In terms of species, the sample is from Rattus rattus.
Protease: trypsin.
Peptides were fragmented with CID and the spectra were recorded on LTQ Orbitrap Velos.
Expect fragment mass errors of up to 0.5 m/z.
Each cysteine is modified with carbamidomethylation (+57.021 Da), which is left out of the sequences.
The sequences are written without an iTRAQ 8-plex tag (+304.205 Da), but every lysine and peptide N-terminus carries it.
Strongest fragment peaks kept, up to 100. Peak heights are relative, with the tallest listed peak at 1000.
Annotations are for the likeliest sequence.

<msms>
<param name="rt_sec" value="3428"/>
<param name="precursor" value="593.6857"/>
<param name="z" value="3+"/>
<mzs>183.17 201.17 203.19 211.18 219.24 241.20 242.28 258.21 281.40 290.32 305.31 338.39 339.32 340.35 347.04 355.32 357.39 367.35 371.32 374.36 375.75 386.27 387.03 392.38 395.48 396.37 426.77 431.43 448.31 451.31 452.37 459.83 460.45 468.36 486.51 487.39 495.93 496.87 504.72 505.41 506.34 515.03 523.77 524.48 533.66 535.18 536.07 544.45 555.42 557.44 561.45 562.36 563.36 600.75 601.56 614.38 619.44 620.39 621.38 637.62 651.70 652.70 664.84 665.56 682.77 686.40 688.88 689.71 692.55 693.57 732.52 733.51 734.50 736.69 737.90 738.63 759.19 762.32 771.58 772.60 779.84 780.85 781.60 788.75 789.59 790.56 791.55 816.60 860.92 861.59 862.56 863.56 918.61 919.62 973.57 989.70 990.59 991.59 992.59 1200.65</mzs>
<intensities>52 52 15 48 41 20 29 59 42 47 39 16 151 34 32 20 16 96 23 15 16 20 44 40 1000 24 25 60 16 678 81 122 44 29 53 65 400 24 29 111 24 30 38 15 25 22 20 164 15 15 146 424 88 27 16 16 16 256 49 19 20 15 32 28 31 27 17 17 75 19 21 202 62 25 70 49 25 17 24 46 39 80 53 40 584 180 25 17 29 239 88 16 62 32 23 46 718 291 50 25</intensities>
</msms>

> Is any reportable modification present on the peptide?
No, nothing to report.

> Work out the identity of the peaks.
y1+ +K at 451.31; y3+ +LQ at 692.55; y4+ +P at 789.59; y4++ at 395.48; y5+ +E at 918.61; y5++ at 459.83; b1+ +S at 392.38; b2+ +I at 505.41; b3+ +D at 620.39; b4+ +L at 733.51; b4++ at 367.35; b5+ +Q at 861.59; b5++ at 431.43; b6+ +E at 990.59; b6++ at 495.93; b7++ +P at 544.45; b8+ +L at 1200.65; y2-H2O+ at 561.45; y2-NH3+ at 562.36; y4-H2O+ at 771.58; y4-NH3+ at 772.60; y1+ isotope at 452.37; b2+ isotope at 506.34; y2-NH3+ isotope at 563.36; b3+ isotope at 621.38; y3+ isotope at 693.57; b4+ isotope at 734.50; y4+ isotope at 790.56; b5+ isotope at 862.56; y5+ isotope at 919.62; b6+ isotope at 991.59

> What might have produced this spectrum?
SIDLQEPLQK (high, 99%)

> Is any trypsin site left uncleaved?
None present.